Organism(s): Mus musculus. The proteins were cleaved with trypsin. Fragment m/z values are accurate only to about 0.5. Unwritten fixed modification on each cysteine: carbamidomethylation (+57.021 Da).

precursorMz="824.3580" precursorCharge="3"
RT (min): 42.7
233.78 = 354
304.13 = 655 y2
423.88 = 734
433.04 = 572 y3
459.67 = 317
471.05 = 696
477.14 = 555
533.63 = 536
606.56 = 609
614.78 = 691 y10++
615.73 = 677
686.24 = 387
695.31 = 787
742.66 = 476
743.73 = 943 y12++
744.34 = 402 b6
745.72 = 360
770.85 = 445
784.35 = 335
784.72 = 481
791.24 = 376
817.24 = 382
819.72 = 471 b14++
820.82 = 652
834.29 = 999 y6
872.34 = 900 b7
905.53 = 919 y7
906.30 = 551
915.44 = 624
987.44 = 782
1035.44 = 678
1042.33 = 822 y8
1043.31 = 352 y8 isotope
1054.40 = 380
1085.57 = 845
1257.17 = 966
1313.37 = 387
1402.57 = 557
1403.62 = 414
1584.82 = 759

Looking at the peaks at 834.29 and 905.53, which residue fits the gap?
Between the peaks lies a gap of 71.24, matching alanine (A), for which the residue mass is 71.04.

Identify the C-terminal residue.
Residue: arginine (R).

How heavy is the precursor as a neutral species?
The expression (m/z − 1.00728) × 3 evaluates to 2470.052 Da.

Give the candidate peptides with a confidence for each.
SCRNPEQNPCSVHAQCIEER [0.99]

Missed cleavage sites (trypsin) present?
n = 1; after R3.